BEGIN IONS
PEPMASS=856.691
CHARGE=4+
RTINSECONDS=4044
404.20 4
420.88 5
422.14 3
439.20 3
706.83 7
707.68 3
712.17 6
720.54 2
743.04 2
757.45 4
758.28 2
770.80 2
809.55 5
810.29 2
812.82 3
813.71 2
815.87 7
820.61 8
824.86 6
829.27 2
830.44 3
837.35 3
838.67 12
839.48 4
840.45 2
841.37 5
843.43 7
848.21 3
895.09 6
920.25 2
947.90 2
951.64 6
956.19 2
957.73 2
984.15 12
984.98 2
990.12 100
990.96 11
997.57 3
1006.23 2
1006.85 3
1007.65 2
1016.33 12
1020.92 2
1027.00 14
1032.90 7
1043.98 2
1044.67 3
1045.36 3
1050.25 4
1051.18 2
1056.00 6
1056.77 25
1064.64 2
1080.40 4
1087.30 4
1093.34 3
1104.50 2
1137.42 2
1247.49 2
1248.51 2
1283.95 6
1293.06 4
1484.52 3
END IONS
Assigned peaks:
420.88: y7²⁺
1056.77: y9 +TD
895.09: y15²⁺
1016.33: y17²⁺ +EL
838.67: y22³⁺
1484.52: y26²⁺
990.12: y26³⁺
956.19: b17²⁺
984.15: y26-H2O³⁺
439.20: b4-H2O
1027.00: y27-NH3³⁺ or y27-H2O³⁺
Possible identities:
1. EKAQPLEDLAGLKELFQTPVC(cam)TDKPTTHEK: near certain
Matched intensity: 51% | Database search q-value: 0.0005 | From protein: Proliferation marker protein Ki-67 (MKI67, P46013) | Order taken from the database: E1-Q4, P5-D8, L9-K13, E14-L15, F16-Q17, T18-C21, T22-D23, K24-K30

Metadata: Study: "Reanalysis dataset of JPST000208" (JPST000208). The sample derives from Homo sapiens. The sample: material: cultured cells; health: colorectal cancer; mixed cell lines: SW480 (non-metastatic) and SW620 (metastatic). Proteolytic enzyme: trypsin. Source instrument: LTQ Orbitrap Velos. The fragment scans are low resolution (about ±0.5 m/z).